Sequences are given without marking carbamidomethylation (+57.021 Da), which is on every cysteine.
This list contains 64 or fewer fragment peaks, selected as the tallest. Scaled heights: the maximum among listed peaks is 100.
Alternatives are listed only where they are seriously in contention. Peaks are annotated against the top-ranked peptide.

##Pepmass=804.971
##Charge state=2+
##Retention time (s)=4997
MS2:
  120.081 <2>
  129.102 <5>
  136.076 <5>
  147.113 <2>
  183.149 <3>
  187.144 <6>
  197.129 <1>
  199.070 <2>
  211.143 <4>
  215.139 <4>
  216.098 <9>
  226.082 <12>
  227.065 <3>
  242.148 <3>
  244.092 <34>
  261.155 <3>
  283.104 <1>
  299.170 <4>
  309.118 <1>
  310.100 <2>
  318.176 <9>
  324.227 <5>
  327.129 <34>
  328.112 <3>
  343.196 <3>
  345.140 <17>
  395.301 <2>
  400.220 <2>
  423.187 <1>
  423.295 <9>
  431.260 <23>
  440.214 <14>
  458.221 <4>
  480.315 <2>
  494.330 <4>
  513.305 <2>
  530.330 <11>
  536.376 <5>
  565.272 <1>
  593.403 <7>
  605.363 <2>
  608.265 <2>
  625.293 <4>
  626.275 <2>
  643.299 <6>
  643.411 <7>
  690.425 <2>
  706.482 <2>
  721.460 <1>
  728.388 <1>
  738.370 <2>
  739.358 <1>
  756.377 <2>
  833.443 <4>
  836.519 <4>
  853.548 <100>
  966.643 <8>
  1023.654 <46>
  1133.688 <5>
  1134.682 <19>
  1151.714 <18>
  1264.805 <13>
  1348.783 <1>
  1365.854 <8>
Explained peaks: y1 = 147.113 | y2 = 261.155 | y3 = 318.176 | y4 = 431.260 | y5 = 530.330 | y6 = 643.411 | y8 = 853.548 | y9 = 966.643 | y10 = 1023.654 | y11 = 1151.714 | y12 = 1264.805 | y13 = 1365.854 | b2 = 244.092 | b3 = 345.140 | b4 = 458.221 | b6 = 643.299 | b7 = 756.377 | b13 = 1348.783 | y1-H2O = 129.102 | y5-NH3 = 513.305 | y8-NH3 = 836.519 | y11-NH3 = 1134.682 | b2-H2O = 226.082 | b2-NH3 = 227.065 | b3-H2O = 327.129 | b3-NH3 = 328.112 | b4-H2O = 440.214 | b6-H2O = 625.293 | b6-NH3 = 626.275 | b7-H2O = 738.370 | b7-NH3 = 739.358 | a2 = 216.098 | a7 = 728.388 | internal-IP-CO = 183.149 | internal-TL-CO = 187.144 | internal-TL-H2O = 197.129 | internal-IP = 211.143 | internal-TL = 215.139 | internal-LQ = 242.148 | internal-LQG = 299.170 | internal-IPL = 324.227 | internal-TLQ = 343.196 | internal-TLQG = 400.220 | internal-PLLV = 423.295 | internal-PLLVL = 536.376 | internal-PLLVLG = 593.403
Best candidate: NETLQGIPLLVLGNK (secure, 99%)
Chemical formula: C72H125N19O22
Monoisotopic mass: 1607.9247 Da
Matched intensity: 92%
Bond coverage: 12 of 14
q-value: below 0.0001
Organism: Sordaria macrospora
Measured neutral mass: 1607.927 Da

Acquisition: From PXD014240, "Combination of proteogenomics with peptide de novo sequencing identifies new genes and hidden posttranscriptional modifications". The sample analysed here came from Sordaria macrospora. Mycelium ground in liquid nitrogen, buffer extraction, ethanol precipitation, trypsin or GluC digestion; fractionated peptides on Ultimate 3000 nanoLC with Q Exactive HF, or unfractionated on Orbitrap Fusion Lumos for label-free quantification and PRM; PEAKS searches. Conditions of this sample: strain: R19027 (wild type); genotype: wild type; genome: PRJNA391581; material: mycelium; time: 7 days; medium: BMM liquid medium; method: trypsin digestion, pH 8. The proteins underwent trypsin digestion.